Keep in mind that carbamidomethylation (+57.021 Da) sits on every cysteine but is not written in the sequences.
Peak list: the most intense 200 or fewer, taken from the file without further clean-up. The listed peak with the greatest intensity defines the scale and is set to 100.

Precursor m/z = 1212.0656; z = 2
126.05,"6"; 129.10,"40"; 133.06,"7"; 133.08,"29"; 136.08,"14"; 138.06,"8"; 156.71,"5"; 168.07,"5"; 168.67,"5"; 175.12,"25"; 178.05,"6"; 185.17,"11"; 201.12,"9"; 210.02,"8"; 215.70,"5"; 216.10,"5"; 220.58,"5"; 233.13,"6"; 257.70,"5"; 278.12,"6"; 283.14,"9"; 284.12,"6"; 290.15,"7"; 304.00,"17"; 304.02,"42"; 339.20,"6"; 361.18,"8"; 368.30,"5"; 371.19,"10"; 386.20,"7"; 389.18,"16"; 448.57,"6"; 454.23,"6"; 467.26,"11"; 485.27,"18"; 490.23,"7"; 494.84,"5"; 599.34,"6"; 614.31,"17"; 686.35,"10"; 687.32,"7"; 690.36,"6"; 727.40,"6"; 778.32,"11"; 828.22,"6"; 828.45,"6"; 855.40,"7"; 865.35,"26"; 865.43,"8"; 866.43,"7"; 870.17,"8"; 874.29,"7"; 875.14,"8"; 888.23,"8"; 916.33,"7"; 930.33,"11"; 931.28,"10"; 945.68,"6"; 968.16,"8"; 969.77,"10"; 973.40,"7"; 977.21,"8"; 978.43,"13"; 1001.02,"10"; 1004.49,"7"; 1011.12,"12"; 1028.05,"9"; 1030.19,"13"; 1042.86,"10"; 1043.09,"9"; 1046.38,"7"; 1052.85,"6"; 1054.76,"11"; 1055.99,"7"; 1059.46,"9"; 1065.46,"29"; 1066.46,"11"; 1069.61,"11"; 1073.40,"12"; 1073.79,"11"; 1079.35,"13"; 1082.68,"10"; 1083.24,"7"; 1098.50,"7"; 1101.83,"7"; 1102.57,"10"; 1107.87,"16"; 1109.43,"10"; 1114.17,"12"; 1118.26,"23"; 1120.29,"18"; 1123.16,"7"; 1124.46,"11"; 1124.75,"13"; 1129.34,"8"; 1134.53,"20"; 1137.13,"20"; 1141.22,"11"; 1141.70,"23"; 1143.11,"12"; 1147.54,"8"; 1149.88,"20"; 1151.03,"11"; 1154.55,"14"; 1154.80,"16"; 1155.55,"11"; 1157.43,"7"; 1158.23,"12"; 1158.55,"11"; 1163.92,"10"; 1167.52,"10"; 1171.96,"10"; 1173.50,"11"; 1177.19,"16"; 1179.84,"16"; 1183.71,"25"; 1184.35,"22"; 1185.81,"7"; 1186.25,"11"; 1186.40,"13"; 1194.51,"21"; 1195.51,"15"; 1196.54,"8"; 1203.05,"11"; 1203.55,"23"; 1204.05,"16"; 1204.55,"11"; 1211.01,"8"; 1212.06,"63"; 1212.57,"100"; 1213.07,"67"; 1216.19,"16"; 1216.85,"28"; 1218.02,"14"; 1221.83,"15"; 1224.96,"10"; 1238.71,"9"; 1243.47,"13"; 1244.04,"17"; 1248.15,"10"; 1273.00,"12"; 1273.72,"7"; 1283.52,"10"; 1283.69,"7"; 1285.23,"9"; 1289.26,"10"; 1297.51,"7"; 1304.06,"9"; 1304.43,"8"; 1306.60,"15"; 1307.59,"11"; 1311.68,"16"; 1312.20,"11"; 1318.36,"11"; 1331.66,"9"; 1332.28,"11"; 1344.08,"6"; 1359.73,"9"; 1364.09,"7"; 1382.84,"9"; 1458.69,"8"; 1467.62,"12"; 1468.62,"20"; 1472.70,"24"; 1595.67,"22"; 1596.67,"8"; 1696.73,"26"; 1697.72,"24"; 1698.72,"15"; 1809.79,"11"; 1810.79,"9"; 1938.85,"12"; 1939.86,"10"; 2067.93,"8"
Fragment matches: 175.12 y1, 290.15 y2, 361.18 y3, 490.23 y4, 778.32 y6, 865.35 y7, 978.43 y8, 1065.46 y9, 1194.51 y10, 1467.62 y12, 1595.67 y13, 1696.73 y14, 1809.79 y15, 1938.85 y16, 1154.55 y19++, 485.27 b4, 614.31 b5, 727.40 b6, 828.45 b7, 339.20 b3-H2O, 467.26 b4-H2O, 201.12 a2, 1203.05 p-H2O++, 1203.55 p-NH3++, 1212.06 p++, 371.19 int QEI, 386.20 int KQE, 1066.46 y9 isotope, 1195.51 y10 isotope, 1204.05 p-NH3++ isotope, 1204.55 p-NH3++ 2nd isotope, 1212.57 p++ isotope, 1213.07 p++ 2nd isotope, 1468.62 y12 isotope, 1596.67 y13 isotope, 1810.79 y15 isotope, 1939.86 y16 isotope
Putative peptide: DLKQEITQCLESLSQCEADR
Posterior probability: 99%
Other possibilities: none found
Modified residues: only the fixed ones
Calculated monoisotopic mass: 2422.1104 Da
Precursor mass error: +2.6 ppm
Matched intensity: 32%
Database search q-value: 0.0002
Protein: NACHT, LRR and PYD domains-containing protein 9 (NLRP9, Q7RTR0)
Measured neutral mass: 2422.117 Da
Order taken from the database: L2-Q4, C9-L10, Q15-C16

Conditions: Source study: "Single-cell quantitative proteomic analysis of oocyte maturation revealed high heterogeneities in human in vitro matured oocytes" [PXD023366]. The sample originates from Homo sapiens. Experimental condition: material: oocyte (single cell); time: metaphase II; treatment: in vivo maturation. Digestion protease: trypsin. Note that the data were acquired on Q Exactive HF with HCD fragmentation.